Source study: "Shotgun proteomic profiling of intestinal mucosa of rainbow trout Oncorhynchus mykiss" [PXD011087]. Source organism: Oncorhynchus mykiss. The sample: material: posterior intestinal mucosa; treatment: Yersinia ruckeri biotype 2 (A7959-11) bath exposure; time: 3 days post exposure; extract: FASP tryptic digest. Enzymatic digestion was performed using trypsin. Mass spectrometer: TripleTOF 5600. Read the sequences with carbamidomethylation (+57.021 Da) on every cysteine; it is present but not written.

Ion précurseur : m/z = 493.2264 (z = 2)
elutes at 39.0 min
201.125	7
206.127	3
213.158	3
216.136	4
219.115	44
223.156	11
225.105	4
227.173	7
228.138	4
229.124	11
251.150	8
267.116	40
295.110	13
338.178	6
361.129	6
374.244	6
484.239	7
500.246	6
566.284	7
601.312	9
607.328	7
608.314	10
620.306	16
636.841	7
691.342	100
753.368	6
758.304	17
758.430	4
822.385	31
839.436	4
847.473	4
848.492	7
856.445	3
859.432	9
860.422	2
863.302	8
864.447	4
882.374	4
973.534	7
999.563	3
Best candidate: YMADMNIK - 0.98
Modified residues: none; Molecular formula: C42H68N10O13S2; Calculated mass: 984.4409 Da; Mass error: -2.7 ppm; Intensity explained: 45%; Bonds covered: 4 of 7; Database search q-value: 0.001
Peaks accounted for: 691.342 [y6], 267.116 [a2], 822.385 [y7], 620.306 [y5], 295.110 [b2], 374.244 [y3]